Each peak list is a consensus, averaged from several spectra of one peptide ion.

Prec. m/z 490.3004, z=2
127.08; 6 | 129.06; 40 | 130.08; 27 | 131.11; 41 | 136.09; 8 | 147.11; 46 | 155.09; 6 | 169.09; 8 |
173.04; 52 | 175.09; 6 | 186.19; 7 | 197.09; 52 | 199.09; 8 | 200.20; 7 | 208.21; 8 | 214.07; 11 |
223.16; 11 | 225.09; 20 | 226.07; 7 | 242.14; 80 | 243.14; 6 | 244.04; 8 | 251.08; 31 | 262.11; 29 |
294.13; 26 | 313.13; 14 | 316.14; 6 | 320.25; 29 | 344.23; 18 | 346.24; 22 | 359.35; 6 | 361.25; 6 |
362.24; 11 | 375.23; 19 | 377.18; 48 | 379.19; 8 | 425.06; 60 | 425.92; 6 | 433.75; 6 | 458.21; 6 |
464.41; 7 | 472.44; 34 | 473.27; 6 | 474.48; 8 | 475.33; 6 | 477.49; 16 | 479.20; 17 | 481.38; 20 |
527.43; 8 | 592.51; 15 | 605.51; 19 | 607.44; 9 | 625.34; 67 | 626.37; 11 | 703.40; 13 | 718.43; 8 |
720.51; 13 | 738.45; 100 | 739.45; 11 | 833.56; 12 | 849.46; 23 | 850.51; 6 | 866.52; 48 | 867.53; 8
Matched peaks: y1-H2O 129.06, y1 147.11, a2 214.07, b2-NH3 225.09, b2 242.14, y2 262.11, y5^2 313.13, y3 375.23, y7^2 433.75, p-H2O^2 481.38, b5 605.51, y5 625.34, y5 M+1 626.37, b6 718.43, y6 738.45, y6 M+1 739.45, b7 833.56, y7-NH3 849.46, y7-NH3 M+1 850.51, y7 866.52, y7 M+1 867.53
Peptide candidates:
* IQIHLLDK (99%)
Modifications: none
Formula: C45H78N12O12
Calculated mass: 978.5862 Da
Cleavages seen: 6 of 7
Organism: Escherichia coli
Stretches of unproven order: H4-L5

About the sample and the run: Sample source (organism): Escherichia coli. The technique used to fragment the peptides was HCD. Fragment tolerance: 0.5 m/z.